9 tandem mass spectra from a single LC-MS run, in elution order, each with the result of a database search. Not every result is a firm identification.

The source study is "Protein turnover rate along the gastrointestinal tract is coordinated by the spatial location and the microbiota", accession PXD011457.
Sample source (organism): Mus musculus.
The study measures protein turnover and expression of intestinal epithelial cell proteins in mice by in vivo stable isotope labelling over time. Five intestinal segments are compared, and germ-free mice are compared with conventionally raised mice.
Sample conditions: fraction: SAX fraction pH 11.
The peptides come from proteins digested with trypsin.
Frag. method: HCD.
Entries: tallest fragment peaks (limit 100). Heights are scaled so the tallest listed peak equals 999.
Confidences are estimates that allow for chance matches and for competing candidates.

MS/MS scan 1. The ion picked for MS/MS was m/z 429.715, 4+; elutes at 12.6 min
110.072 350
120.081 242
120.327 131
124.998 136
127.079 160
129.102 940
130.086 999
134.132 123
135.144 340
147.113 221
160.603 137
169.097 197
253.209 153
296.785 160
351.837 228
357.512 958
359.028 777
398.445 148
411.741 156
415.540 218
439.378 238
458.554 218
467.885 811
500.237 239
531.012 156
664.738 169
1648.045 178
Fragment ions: none
Best hit: no reliable match

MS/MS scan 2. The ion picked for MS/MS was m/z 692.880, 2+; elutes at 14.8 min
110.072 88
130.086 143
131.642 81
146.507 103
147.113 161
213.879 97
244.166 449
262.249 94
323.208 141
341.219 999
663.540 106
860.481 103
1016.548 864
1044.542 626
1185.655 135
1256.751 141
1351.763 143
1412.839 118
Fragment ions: 147.11: y1 +K | 244.17: y2 +P | 341.22: y3 +P | 1185.66: y12 | 1044.54: b11 | 130.09: y1-NH3 | 323.21: y3-H2O | 1016.55: a11
Best hit: AQSAGVTRSSVPPK
ID confidence: 90%
Molecular formula: C58H101N19O20 | Matched intensity: 77% | Backbone bonds with an ion: 4 of 13

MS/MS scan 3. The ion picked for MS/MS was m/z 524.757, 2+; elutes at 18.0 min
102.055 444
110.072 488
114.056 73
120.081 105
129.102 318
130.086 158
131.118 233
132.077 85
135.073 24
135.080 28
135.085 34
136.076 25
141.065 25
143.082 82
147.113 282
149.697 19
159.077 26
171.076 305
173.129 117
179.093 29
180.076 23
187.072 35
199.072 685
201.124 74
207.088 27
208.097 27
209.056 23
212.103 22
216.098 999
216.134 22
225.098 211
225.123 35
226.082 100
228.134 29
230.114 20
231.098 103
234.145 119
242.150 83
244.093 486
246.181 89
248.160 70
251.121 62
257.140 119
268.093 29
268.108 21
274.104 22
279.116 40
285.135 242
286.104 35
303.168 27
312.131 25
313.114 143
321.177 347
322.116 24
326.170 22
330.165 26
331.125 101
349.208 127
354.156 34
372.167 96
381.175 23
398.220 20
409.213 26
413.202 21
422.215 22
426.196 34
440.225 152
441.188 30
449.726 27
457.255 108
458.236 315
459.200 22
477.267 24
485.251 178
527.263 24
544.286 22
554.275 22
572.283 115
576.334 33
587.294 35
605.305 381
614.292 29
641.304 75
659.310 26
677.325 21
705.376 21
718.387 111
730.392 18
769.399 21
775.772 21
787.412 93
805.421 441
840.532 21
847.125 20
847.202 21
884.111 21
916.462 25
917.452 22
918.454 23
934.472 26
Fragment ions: 147.11: y1 +K | 605.31: y5 | 805.42: y7 +VT | 934.47: y8 +E | 244.09: b2 +NE | 129.10: y1-H2O | 130.09: y1-NH3 | 587.29: y5-H2O | 787.41: y7-H2O | 226.08: b2-H2O | 426.20: b4-H2O | 216.10: a2 | 330.17: EVT internal | 459.20: GHTY internal | 102.06: imm E | 110.07: imm H | 136.08: imm Y
Best hit: NEVTGHTYK
ID confidence: 45%
Looks chimeric with: LQTEVQTTK (2+), giving 242.15: b2 | 248.16: y2 | 349.21: y3 | 477.27: y4 | 576.33: y5 | 705.38: y6

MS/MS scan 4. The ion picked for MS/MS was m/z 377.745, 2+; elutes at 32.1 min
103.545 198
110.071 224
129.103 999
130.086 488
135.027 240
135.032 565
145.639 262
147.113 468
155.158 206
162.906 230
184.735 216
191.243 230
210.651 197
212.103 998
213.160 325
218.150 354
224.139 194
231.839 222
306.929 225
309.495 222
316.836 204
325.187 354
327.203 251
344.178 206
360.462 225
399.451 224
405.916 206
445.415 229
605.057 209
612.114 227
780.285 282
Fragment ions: none
Best hit: no peptide assigned

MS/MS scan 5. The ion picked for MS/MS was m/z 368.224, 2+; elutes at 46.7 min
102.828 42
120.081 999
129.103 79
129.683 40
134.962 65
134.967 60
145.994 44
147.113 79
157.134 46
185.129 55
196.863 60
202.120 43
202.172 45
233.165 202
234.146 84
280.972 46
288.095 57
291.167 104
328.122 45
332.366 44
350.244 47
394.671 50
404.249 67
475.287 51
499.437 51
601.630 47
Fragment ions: 147.11: y1 +K | 234.15: y2 +S | 291.17: y3 +G | 404.25: y4 +L | 475.29: y5 +A | 129.10: y1-H2O | 233.17: a2 | 157.13: LA-CO internal | 185.13: LA internal | 120.08: imm F
Best hit: FLALGSK
ID confidence: 75%
Next best: FIALGSK, 10%
The sequence fits with Ile and with Leu.

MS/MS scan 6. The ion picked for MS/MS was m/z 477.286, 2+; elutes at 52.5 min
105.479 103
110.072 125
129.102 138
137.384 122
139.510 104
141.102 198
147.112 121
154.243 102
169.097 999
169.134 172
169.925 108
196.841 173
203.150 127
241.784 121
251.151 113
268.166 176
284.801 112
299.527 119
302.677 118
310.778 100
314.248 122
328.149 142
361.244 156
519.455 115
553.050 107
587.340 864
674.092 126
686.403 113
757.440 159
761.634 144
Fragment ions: 147.11: y1 +K | 361.24: y3 +TL | 587.34: y5 +PE | 686.40: y6 +V | 757.44: y7 +A | 268.17: b3 +VPA | 129.10: y1-H2O | 169.13: a2 | 328.15: PET internal
Best hit: VPAVPETLK
ID confidence: 80%

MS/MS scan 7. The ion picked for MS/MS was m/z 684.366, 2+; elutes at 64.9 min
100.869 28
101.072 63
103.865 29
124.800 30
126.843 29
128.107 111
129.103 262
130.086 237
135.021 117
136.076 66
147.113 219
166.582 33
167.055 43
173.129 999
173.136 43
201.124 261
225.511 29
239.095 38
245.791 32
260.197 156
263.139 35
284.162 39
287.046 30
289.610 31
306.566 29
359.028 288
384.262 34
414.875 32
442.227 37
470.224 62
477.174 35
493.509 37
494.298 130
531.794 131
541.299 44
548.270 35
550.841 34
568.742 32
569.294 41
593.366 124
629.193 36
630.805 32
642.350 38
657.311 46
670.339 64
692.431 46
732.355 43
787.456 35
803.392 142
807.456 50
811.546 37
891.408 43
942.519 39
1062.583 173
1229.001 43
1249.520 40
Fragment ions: none
Best hit: no peptide assigned

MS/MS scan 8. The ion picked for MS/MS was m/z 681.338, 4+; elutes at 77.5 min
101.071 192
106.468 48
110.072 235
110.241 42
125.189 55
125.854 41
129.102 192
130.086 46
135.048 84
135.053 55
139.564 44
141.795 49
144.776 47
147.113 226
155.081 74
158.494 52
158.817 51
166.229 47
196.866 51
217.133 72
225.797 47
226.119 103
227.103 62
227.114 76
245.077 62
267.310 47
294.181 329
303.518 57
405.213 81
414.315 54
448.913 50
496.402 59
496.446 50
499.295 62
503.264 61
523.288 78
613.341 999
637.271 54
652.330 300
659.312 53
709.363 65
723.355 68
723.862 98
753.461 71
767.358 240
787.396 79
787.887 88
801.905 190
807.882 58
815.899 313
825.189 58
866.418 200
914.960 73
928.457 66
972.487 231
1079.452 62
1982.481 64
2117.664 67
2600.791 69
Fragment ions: none
Best hit: unknown

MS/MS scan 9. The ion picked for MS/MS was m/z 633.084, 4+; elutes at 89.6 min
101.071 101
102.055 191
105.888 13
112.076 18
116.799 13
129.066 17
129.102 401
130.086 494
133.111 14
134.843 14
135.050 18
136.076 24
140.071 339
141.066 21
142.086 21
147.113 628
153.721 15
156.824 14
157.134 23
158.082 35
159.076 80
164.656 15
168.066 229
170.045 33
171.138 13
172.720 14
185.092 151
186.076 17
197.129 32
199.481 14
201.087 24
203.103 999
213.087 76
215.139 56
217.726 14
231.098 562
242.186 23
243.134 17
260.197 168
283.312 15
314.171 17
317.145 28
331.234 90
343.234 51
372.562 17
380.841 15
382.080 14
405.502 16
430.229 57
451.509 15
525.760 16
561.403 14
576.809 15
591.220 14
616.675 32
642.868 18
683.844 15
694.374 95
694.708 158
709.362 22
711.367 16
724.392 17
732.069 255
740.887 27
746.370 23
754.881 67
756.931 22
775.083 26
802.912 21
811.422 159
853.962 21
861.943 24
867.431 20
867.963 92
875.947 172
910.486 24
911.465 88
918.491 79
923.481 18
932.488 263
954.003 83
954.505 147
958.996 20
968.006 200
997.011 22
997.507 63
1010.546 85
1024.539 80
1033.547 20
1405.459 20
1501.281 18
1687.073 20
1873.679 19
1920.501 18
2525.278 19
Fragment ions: none
Best hit: unidentified